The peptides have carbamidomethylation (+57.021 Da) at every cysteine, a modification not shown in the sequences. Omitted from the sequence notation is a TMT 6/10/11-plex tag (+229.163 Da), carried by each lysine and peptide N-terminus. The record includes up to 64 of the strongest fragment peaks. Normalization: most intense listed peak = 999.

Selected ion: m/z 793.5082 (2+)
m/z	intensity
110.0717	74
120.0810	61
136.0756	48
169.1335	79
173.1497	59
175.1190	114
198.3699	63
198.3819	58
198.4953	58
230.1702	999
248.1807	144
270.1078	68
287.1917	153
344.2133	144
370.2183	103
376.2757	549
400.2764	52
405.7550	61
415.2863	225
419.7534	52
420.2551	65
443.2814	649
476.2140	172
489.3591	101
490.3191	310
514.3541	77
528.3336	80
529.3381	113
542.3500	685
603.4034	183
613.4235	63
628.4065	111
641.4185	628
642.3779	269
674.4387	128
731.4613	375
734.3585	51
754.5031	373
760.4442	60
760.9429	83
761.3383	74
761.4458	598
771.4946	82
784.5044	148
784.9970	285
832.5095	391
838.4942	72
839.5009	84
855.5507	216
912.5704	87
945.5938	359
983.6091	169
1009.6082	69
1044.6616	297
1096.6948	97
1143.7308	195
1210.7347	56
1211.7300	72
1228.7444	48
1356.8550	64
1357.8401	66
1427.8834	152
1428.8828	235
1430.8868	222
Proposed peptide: GGVVVLTGALNK (0.99)
Mods: only the fixed ones; Monoisotopic mass: 1584.9969 Da; Precursor error: +3.1 ppm; Stretches of unproven order: none
Explained peaks: y1 (376.2757) | y2 (490.3191) | y3 (603.4034) | y4 (674.4387) | y5 (731.4613) | y6 (832.5095) | y7 (945.5938) | y8 (1044.6616) | y9 (1143.7308) | b1 (287.1917) | b2 (344.2133) | b3 (443.2814) | b4 (542.3500) | b5 (641.4185) | b6 (754.5031) | b7 (855.5507) | b8 (912.5704) | b9 (983.6091) | b10 (1096.6948) | b11 (1210.7347) | a3 (415.2863) | a4 (514.3541) | a5 (613.4235) | precursor-H2O 2+ (784.5044) | precursor-NH3 2+ (784.9970) | whole tag (230.1702) | b11 isotope (1211.7300)

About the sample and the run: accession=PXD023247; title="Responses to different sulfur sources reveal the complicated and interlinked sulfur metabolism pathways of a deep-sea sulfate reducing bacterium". The sample analysed here came from Oceanidesulfovibrio marinus. Sample details: run type: fraction series; strain: CS1; material: cells. Digestion of the proteins employed trypsin. The instrument in this experiment was Q Exactive Plus; ions were fragmented by HCD.